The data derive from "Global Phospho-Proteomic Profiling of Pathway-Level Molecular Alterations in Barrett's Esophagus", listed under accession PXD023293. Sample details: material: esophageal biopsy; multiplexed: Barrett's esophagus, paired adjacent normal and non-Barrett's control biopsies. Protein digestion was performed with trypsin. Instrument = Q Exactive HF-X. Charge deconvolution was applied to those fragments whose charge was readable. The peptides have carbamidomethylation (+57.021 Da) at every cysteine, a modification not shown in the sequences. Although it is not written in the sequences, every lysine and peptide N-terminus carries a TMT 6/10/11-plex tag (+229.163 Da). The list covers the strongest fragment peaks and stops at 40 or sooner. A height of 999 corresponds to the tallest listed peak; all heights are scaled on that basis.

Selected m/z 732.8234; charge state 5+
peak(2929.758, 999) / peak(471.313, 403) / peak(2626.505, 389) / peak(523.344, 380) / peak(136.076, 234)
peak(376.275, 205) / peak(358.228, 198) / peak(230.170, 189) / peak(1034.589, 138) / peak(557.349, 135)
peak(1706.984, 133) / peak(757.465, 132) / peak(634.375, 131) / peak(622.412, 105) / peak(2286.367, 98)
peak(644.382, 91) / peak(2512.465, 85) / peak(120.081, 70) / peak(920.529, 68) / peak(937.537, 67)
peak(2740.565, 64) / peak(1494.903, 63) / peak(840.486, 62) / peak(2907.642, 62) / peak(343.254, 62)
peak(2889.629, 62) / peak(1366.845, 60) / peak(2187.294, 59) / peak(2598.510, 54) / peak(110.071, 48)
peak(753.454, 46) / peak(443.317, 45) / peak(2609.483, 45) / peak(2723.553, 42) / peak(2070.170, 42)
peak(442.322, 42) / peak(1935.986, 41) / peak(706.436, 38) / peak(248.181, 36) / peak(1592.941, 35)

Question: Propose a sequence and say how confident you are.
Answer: LVN(+0.98)SLYPDGSKPVKVPENPPSMVFK
Estimated confidence: 0.99

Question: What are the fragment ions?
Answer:
| m/z | ion |
|---|---|
| 2626.505 | b18 |
| 523.344 | y2 |
| 136.076 | imm(Y) |
| 376.275 | y1 |
| 230.170 | tag ion |
| 1034.589 | y7 |
| 557.349 | b3 |
| 757.465 | b5 |
| 622.412 | y3 |
| 2286.367 | b15 |
| 644.382 | b4 |
| 2512.465 | b17 |
| 120.081 | imm(F) |
| 920.529 | b6 |
| 937.537 | y6 |
| 2740.565 | y19 |
| 840.486 | y5 |
| 2907.642 | b21 |
| 343.254 | b1 |
| 2889.629 | b21-18 |
| 2187.294 | b14 |
| 2598.510 | a18 |
| 753.454 | y4 |
| 2609.483 | b18-17 |
| 2723.553 | b19 |
| 442.322 | b2 |